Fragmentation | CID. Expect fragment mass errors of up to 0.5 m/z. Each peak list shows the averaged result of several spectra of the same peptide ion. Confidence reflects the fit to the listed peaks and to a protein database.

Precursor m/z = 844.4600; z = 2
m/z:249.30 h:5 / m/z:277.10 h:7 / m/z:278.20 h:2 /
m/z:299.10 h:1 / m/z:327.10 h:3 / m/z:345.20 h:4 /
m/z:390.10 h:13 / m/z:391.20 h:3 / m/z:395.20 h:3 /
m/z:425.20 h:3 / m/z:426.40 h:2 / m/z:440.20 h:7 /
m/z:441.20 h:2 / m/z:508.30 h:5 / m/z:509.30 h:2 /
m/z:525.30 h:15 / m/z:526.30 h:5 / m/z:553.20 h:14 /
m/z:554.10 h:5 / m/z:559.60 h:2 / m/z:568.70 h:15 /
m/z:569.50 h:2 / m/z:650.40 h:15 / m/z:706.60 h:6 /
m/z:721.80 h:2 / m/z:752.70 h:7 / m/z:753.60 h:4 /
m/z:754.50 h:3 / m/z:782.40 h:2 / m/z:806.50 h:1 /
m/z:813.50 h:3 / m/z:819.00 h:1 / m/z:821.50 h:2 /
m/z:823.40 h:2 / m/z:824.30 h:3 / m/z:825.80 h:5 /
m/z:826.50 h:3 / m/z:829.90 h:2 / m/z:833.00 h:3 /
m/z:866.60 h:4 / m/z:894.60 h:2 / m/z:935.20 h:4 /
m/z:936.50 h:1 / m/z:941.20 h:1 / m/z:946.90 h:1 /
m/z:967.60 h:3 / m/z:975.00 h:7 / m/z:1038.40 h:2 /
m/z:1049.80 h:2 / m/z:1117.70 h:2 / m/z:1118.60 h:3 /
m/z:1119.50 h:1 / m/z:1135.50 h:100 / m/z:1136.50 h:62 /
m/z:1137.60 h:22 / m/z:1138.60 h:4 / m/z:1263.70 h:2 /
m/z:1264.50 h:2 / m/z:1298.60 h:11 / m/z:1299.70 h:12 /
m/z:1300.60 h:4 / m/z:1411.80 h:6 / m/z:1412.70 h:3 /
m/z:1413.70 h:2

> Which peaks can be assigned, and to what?
425.20 is y3 +FMK, 866.60 is y7, 967.60 is y8 +T, 1135.50 is y10 +PA, 568.70 is y10++, 1298.60 is y11 +Y, 1411.80 is y12 +L, 706.60 is y12++, 277.10 is b2 +YL, 390.10 is b3 +L, 553.20 is b4 +Y, 650.40 is b5 +P, 1263.70 is b11, 1118.60 is y10-NH3, 249.30 is a2, 525.30 is a4, 391.20 is b3 isotope, 554.10 is b4 isotope, 1119.50 is y10-NH3 isotope, 1136.50 is y10 isotope, 1264.50 is b11 isotope, 1412.70 is y12 isotope

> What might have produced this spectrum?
{"YLLYPATLNTLFMK": "near certain"}

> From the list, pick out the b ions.
b2, b3, b4, b5 and b11.